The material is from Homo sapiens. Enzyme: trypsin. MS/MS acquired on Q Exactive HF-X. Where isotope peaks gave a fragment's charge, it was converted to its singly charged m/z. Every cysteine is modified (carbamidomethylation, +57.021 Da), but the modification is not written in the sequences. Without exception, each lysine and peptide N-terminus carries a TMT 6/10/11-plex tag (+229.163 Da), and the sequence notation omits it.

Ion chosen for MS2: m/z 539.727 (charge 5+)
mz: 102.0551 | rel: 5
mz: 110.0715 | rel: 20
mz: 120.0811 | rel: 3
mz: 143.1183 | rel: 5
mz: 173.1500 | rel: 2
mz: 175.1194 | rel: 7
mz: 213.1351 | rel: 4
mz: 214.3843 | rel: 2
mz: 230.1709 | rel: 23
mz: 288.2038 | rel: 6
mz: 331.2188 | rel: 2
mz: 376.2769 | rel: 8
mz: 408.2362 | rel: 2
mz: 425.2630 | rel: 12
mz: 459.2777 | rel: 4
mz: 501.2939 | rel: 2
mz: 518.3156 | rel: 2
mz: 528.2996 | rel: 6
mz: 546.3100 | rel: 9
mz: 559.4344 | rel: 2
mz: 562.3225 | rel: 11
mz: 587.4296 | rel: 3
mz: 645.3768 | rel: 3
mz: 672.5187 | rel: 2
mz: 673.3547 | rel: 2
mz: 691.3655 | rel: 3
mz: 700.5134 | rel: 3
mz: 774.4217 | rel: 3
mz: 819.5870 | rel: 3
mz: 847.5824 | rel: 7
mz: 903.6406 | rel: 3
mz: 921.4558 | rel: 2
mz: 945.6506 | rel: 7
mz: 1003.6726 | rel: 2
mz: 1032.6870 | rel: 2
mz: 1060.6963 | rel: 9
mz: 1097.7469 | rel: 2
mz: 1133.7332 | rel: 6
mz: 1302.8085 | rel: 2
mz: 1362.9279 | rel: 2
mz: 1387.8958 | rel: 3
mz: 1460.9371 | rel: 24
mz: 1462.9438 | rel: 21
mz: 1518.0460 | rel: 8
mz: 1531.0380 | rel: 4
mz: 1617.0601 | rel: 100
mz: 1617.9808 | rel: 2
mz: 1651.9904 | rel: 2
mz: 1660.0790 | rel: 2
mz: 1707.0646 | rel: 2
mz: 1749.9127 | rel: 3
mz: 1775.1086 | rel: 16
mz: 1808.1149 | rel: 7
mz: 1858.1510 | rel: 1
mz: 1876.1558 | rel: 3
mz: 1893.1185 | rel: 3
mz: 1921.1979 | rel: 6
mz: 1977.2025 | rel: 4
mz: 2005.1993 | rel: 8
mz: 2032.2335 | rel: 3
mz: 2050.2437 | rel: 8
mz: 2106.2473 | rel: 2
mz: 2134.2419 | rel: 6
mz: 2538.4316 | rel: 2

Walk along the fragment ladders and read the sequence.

The precursor ion at m/z 539.727 carries charge 5+, so its neutral mass is 2693.599 Da.

The y series is read from the C-terminus and starts from water plus a proton (19.018):
y1 376.2769: +357.2591 = K(+229.16)
y 903.6406: +527.3637 = a stretch of undetermined residues
y 1032.6870: +129.0464 = E
y 1133.7332: +101.0462 = T
y 1707.0646: +573.3314 = a stretch of undetermined residues
y 1808.1149: +101.0503 = T
y 1921.1979: +113.0830 = L/I
y 2050.2437: +129.0458 = E
From the final y ion to the whole peptide (MH+): 644.36 = a stretch of undetermined residues

b series | from N-terminus | start H+ (1.007):
b1 331.2188: +330.2115 = T with the terminal +229.16
b2 459.2777: +128.0589 = Q
b3 546.3100: +87.0323 = S
b4 645.3768: +99.0668 = V
b5 774.4217: +129.0449 = E

From these steps alone: TQSVELT{573.3314}TE{527.3637}K. L = Leu or Ile.

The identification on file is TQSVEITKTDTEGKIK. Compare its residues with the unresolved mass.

573.3314 Da is K[+229.1629]TD, whose residues add up to 573.333.
527.3637 Da is GK[+229.1629]I, whose residues add up to 527.363.
Peptide mass: 2693.599 Da (calculated).

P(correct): 0.99
Explained peaks: 376.2769: y1 | 903.6406: y4 | 1032.6870: y5 | 1133.7332: y6 | 1707.0646: y9 | 1808.1149: y10 | 1921.1979: y11 | 2050.2437: y12 | 331.2188: b1 | 459.2777: b2 | 546.3100: b3 | 645.3768: b4 | 774.4217: b5 | 2032.2335: y12-18 | 528.2996: b3-18 | 518.3156: a3 | 102.0551: imm. E | 230.1709: cleaved tag